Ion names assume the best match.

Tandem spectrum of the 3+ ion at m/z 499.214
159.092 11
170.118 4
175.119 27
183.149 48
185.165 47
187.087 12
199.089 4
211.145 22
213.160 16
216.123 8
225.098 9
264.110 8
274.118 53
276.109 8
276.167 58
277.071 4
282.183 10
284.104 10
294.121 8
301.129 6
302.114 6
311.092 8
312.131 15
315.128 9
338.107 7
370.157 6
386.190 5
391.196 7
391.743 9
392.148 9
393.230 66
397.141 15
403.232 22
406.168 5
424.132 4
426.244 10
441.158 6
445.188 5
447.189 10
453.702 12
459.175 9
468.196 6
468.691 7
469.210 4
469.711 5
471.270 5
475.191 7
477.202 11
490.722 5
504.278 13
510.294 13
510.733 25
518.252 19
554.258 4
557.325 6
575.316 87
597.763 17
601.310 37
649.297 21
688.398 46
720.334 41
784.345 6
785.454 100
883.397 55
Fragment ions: 175.119: y1, 403.232: y3, 518.252: y4, 649.297: y5, 720.334: y6, 883.397: y7, 510.733: y8 2+, 597.763: y10 2+, 302.114: b2, 284.104: b2-H2O, 274.118: a2, 294.121: int(SSH-H2O), 312.131: int(SSH), 475.191: int(SSHY), 159.092: Imm-W
Putative IDs: {"DWSSHYAMDLDR": 0.99}
PTMs: none; Chemical formula: C64H90N18O22S; Monoisotopic mass: 1494.6198 Da; Matched intensity: 29%; Bonds covered: 8 of 11; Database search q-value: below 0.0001; From protein: 5'-3' exonuclease PLD4 (Pld4, Q8BG07); Measured neutral mass: 1494.620 Da; Stretches of unproven order: D1-W2, L10-D11

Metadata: Material from Mus musculus was analysed. Enzyme used for proteolysis: trypsin. Data were collected with HCD fragmentation on Orbitrap Exploris 480.